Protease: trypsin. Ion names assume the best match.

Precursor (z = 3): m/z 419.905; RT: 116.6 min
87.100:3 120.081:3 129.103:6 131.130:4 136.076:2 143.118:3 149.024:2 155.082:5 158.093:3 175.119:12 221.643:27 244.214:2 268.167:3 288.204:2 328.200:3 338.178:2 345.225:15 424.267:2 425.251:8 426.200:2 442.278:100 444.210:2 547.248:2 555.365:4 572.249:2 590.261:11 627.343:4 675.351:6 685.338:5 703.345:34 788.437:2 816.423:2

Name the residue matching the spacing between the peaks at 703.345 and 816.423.
Spacing 113.078 -> leucine or isoleucine (L/I), residue mass 113.084.

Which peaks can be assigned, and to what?
internal PG 155.082
y1-NH3 158.093
y1 175.119
y4++ 221.643
internal IPG 268.167
y2 288.204
y3-NH3 328.200
y3 345.225
y4-H2O 424.267
y4-NH3 425.251
y4 442.278
y5 555.365
b6-H2O 572.249
b6 590.261
a7 675.351
b7-H2O 685.338
b7 703.345
a8 788.437
b8 816.423

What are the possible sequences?
#1 KMGSEGLIPGLR: secure, 99%

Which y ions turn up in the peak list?
y1, y2, y3, y4 and y5.

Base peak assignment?
That peak, m/z 442.278, is y4: the last 4 residues (PGLR), charge 1+.

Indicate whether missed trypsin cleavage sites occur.
Uncut after K1; total 1.